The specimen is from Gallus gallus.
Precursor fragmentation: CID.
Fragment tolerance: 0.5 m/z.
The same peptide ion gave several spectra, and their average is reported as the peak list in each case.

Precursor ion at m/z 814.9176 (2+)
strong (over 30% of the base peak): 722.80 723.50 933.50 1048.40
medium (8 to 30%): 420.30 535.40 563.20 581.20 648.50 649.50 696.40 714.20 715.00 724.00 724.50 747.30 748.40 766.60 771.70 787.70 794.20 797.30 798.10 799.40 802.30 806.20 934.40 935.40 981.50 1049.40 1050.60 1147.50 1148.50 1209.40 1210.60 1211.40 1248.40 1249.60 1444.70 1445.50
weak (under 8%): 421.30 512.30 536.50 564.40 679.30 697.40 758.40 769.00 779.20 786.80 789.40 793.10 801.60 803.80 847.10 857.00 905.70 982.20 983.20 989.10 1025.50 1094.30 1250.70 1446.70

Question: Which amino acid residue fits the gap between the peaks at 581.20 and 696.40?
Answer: The interval measures 115.20 and matches aspartate (D), residue mass 115.03.

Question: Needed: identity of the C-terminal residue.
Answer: R, arginine.

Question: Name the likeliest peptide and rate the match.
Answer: PSPVTVDWVIDGSTR
Conf.: very high
Next best: n/a

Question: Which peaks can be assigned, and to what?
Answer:
y4: 420.30
y4 13C: 421.30
y5: 535.40
y5 13C: 536.50
b6-H2O: 563.20
b6: 581.20
y6: 648.50
y6 13C: 649.50
b7: 696.40
b7 13C: 697.40
y13^2+: 722.80
y7: 747.30
y14^2+: 766.60
prec-H2O^2+: 806.20
y8: 933.50
y8 13C: 934.40
b9: 981.50
y9: 1048.40
y9 13C: 1049.40
y10: 1147.50
y10 13C: 1148.50
b11: 1209.40
b11 13C: 1210.60
y11: 1248.40
y11 13C: 1249.60
y13: 1444.70
y13 13C: 1445.50

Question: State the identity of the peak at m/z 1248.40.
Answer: Peak at m/z 1248.40, assigned y11: the last 11 residues (TVDWVIDGSTR), charge 1+.

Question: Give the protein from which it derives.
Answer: Ig lambda chain C region (P20763), residues 35 to 49.

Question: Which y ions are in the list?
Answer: y4, y5, y6, y7, y8, y9, y10, y11, y13 and y14.

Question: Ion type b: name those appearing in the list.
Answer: b6, b7, b9 and b11.